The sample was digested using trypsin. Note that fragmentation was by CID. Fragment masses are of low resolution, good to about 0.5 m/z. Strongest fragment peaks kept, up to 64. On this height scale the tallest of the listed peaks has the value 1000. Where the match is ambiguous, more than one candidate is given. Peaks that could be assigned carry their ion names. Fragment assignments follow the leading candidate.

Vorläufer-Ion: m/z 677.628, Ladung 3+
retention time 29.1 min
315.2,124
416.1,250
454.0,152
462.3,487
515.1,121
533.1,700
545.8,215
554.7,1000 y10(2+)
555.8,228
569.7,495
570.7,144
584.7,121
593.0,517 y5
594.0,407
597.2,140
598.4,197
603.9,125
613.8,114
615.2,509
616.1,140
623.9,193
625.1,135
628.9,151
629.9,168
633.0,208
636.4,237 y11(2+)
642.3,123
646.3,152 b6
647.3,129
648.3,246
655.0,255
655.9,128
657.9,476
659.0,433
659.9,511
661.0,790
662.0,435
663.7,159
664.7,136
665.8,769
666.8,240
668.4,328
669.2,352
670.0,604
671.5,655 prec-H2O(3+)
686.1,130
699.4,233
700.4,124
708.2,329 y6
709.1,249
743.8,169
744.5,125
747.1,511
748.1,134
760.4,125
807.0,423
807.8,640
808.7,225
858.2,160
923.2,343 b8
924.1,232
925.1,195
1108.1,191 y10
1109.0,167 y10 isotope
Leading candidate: TRFPSGNYPSSEDSESDR
ID confidence: 0.90
Chemical formula: C83H123N25O35
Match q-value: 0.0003
Neutral mass: 2029.862 Da
Order not shown by the fragments: T1-G6, P9-E12, S14-R18